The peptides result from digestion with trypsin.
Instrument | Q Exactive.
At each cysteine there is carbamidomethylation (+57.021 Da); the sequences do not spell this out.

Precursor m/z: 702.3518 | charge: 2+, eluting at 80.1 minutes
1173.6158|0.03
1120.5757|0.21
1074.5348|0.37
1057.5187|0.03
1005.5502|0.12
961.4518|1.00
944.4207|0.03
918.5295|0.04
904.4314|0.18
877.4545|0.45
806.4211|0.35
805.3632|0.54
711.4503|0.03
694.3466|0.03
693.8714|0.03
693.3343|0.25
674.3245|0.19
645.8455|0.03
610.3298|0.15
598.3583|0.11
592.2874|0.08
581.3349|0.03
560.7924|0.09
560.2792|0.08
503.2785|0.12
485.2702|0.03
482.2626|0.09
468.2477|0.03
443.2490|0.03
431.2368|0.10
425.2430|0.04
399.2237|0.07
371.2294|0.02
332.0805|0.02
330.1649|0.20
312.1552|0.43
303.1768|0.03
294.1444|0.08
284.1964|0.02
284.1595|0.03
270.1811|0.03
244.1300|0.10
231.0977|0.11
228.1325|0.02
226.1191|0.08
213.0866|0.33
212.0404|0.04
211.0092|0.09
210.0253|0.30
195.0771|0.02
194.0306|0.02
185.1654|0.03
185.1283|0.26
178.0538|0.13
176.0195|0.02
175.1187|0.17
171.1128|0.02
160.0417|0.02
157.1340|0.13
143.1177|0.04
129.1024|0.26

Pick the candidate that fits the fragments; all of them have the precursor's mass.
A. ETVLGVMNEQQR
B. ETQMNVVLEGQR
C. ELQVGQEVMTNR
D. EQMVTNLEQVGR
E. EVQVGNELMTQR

(A)

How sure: 99%
Peak annotations: y1 = 175.12; y2 = 303.18; y3 = 431.24; y4 = 560.28; y5 = 674.32; y6 = 805.36; y7 = 904.43; y8 = 961.45; y9 = 1074.53; y10 = 1173.62; b2 = 231.10; b3 = 330.16; b4 = 443.25; y8-NH3 = 944.42; y9-NH3 = 1057.52; b2-H2O = 213.09; b3-H2O = 312.16; b4-H2O = 425.24; b5-H2O = 482.26; b6-H2O = 581.33; internal-LG-CO = 143.12; internal-LG = 171.11; internal-VLG = 270.18; internal-TVLG = 371.23
Another precursor seems to contribute: LAVDKALTANMTR (2+, m/z 702.39): b2 = 185.13; b3 = 284.20; b4 = 399.22; y5 = 592.29; b6 = 598.36; y6 = 693.33; y7 = 806.42; y8 = 877.45; y9 = 1005.55; y10 = 1120.58